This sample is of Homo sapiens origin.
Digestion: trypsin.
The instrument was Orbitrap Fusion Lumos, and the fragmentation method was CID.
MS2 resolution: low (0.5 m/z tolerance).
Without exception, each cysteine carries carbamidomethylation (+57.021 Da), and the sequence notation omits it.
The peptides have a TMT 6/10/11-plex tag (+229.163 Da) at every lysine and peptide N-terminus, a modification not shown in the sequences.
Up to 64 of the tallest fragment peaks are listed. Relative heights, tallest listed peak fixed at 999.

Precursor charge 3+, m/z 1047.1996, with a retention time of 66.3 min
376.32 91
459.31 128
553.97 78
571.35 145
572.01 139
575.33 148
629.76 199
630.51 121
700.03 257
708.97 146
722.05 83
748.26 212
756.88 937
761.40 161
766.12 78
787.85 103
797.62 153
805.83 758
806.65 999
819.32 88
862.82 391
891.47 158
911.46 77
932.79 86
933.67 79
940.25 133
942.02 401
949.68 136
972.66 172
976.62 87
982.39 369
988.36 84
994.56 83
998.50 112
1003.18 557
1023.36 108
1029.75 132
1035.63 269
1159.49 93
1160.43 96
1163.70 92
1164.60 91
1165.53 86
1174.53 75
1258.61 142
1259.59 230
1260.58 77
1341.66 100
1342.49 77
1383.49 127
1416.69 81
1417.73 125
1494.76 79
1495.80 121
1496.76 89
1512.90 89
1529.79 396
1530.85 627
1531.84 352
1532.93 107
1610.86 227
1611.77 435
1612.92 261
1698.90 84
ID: TQPSSGVDSAVGTLPATS[Phospho]PQSTSVQAK
Confidence: 0.90
Alternatives: TQPSSGVDSAVGTLPAT[Phospho]SPQSTSVQAK (0.05)
Positional isomers that this scan does not fully resolve.
Calculated mass: 3138.5851 Da | Precursor mass error: -2.6 ppm | Order not fixed by the main ion series: T1-Q2, P3-A10, G12-T13, P15-A16, P19-Q20, S21-T22, S23-V24, Q25-A26
Fragment annotation for the first candidate:
mz,ion
376.32,y1
575.33,y3
761.40,y5
949.68,y7
1174.53,y9
1341.66,y10
722.05,y11²⁺
1610.86,y13
805.83,y13²⁺
862.82,y14²⁺
459.31,b2
1159.49,b10
1258.61,b11
1416.69,b13
708.97,b13²⁺
1529.79,b14
1495.80,y12-H2O
700.03,b13-H2O²⁺
756.88,y13-H3PO4²⁺ or b14-H2O²⁺
1342.49,y10 M+1
1496.76,y12-H2O M+1